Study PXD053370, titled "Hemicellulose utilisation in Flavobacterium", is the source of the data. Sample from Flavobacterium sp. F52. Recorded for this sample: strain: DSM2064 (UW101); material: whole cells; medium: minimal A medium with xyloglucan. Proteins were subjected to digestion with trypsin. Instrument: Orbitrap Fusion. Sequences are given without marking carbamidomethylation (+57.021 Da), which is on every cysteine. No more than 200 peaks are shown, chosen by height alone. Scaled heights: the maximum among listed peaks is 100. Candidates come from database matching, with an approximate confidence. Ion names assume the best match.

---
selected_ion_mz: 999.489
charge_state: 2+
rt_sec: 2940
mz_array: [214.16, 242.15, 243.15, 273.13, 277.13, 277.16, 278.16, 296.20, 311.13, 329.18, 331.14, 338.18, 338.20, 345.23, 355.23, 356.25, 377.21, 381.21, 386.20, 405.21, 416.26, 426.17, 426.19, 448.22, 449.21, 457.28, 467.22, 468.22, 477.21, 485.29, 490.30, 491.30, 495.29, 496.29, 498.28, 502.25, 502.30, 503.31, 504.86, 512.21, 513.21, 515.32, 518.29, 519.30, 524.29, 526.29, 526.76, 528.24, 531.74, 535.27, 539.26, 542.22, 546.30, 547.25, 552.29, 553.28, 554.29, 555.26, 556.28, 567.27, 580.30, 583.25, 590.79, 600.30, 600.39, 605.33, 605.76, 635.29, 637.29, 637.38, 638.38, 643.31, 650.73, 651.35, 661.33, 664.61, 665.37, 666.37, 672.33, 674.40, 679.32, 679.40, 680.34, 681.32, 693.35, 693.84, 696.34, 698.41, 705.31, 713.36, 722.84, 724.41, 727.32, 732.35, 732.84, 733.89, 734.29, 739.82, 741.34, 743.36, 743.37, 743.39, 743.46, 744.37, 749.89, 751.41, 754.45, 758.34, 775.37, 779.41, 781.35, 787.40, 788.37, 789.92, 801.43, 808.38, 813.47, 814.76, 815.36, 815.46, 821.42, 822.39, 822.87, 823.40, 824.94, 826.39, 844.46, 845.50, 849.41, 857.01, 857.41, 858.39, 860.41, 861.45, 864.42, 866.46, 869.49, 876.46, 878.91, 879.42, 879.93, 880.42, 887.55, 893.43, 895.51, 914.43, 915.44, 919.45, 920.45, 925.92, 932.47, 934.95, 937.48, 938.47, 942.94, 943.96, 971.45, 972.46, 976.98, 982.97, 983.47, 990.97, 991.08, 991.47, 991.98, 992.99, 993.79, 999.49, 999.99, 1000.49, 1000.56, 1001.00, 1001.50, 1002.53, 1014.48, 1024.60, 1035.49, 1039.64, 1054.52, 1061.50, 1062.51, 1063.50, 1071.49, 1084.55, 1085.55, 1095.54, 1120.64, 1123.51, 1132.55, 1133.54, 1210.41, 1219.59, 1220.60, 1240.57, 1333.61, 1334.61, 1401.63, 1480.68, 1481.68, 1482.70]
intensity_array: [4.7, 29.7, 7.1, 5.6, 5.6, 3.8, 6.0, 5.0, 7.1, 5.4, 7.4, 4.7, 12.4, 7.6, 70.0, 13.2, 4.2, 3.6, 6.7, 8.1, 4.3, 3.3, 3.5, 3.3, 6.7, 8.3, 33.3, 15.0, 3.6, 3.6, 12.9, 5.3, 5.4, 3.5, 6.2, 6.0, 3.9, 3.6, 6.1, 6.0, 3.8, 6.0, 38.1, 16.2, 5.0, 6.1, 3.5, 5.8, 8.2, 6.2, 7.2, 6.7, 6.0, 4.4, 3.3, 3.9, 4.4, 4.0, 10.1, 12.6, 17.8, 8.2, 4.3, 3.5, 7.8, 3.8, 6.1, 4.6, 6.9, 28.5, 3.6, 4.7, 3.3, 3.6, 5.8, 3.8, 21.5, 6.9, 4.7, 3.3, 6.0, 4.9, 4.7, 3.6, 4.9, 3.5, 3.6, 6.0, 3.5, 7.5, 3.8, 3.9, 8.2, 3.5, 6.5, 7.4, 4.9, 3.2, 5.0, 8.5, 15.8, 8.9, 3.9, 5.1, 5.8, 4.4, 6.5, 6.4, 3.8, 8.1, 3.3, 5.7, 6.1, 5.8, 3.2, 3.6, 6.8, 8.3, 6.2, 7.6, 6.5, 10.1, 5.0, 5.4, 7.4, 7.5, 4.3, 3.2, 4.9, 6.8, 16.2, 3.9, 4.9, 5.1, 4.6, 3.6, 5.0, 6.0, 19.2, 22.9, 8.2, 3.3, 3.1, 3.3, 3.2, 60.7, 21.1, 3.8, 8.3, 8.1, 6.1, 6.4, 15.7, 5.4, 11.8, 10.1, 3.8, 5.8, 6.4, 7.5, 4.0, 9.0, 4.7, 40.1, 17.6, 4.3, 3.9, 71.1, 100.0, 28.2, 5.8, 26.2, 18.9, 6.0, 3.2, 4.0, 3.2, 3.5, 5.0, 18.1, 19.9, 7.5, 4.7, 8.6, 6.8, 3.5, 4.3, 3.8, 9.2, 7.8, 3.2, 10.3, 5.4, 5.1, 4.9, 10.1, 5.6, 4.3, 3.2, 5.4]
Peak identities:
y2 +YR 338.18
y3 +E 467.22
y4 +I 580.30
y5 +Y 743.37
y6 +N 857.41
y7 +G 914.43
y8 +F 1061.50
y9 +A 1132.55
y10 +S 1219.59
y11 +N 1333.61
y12 +F 1480.68
y13^2 +Y 822.39
y14^2 +I 878.91
y15^2 +Q 942.94
b2 +IQ 242.15
b3 +I 355.23
b4 +Y 518.29
b5 +F 665.37
b6 +N 779.41
b8 +SA 937.48
b9 +F 1084.55
y3-H2O 449.21
y12-NH3^2 732.35
b3-NH3 338.20
b7-NH3 849.41
b8-H2O 919.45
b8-NH3 920.45
b12-NH3 1401.63
a2 214.16
a4 490.30
a6 751.41
p-NH3^2 990.97
p^2 999.49
internal-IY 277.16
internal-QIY 405.21
internal-GNYI 448.22
internal-YFNS 512.21
b2+i 243.15
y3+i 468.22
a4+i 491.30
internal-YFNS+i 513.21
b4+i 519.30
y5+i 744.37
y14^2+i 879.42
y14^2+2i 879.93
y14^2+3i 880.42
y7+i 915.44
y8+i 1062.51
y8+2i 1063.50
b9+i 1085.55
y9+i 1133.54
y10+i 1220.60
y12+i 1481.68
y12+2i 1482.70
Likeliest peptide: IQIYFNSAFGNYIEYR - near certain
Elemental formula: C95H132N22O26
Calculated monoisotopic mass: 1996.9683 Da
Intensity explained: 43%
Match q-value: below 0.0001
Measured neutral mass: 1996.963 Da